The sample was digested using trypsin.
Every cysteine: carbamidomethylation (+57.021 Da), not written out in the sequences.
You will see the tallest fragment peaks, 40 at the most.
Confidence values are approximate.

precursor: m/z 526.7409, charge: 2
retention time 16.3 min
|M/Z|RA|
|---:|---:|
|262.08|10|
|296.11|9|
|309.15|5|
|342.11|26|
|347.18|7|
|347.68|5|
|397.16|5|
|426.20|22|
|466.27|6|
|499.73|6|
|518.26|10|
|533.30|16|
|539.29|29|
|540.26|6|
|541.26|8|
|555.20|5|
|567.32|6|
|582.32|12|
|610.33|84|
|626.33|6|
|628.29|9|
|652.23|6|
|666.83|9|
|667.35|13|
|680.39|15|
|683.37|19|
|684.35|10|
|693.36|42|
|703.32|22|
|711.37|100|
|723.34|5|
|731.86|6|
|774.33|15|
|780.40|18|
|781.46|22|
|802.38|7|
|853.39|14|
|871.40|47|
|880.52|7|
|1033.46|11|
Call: RPGDIATCY
Match confidence: 98%
Modified residues: only the fixed ones
Chemical formula: C44H69N13O15S
Monoisotopic mass: 1051.4757 Da
Precursor mass error: -8.0 ppm
Matched intensity: 60%
Precursor neutral mass: 1051.467 Da
Peptide ends: one end was not made by the enzyme
Order not shown by the fragments: R1-D4
Ions assigned: 262.08 is int(TC); 342.11 is y2; 347.18 is b7-18^2; 347.68 is b7-17^2; 426.20 is b4; 539.29 is b5; 610.33 is b6; 683.37 is a7; 693.36 is b7-18; 711.37 is b7; 853.39 is b8-18; 871.40 is b8